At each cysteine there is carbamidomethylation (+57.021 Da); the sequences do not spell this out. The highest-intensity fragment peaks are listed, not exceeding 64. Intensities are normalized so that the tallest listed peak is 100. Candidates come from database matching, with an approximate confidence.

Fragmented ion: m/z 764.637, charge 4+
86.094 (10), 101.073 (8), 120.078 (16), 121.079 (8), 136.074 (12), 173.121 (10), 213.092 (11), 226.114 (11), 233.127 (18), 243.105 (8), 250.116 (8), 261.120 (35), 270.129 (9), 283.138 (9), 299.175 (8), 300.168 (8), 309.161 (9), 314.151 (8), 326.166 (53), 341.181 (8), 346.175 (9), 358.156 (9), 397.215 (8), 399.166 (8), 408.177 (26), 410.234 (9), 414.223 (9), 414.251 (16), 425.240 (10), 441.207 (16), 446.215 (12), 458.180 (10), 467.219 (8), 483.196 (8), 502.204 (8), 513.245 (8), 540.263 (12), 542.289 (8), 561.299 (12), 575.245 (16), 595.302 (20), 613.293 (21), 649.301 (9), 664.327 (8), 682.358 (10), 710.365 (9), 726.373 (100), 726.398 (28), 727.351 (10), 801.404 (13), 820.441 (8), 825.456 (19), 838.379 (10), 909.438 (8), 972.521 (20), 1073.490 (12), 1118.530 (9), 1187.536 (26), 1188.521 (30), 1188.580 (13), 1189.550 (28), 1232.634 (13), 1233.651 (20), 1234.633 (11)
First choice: IPDWTPQAYDPLDVLVPYFVPNTPAAR
Estimated probability: 0.90
Modified residues: none; Calculated monoisotopic mass: 3054.5491 Da; Bonds covered: 9 of 26; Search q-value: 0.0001; Protein match: N-sulphoglucosamine sulphohydrolase (SGSH, P51688); Location: 207-233; Measured neutral mass: 3054.519 Da; Stretches of unproven order: I1-D3, W4-T5, P6-A8, Y9-D10, P11-V16, P17-Y18, P21-T23, P24-R27
Peaks accounted for:
b3: 326.17
y7: 726.40
b10: 1187.54
b5: 613.29
y9: 972.52
y8: 825.46
immonium F: 120.08
y4: 414.25
int. PQAYD: 575.25
y11: 1232.63
immonium Y: 136.07
immonium L/I: 86.09
int. PLDV: 425.24
b8: 909.44
y3-NH3: 300.17
y4-NH3: 397.22
int. TPAA: 341.18
int. PDW: 399.17
int. WTPQ: 513.25

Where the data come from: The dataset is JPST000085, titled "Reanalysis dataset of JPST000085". Sample species: Homo sapiens. The sample: strain: 585A1 induced pluripotent stem cell line; material: cells. The proteins were cleaved with trypsin. Recorded on TripleTOF 5600.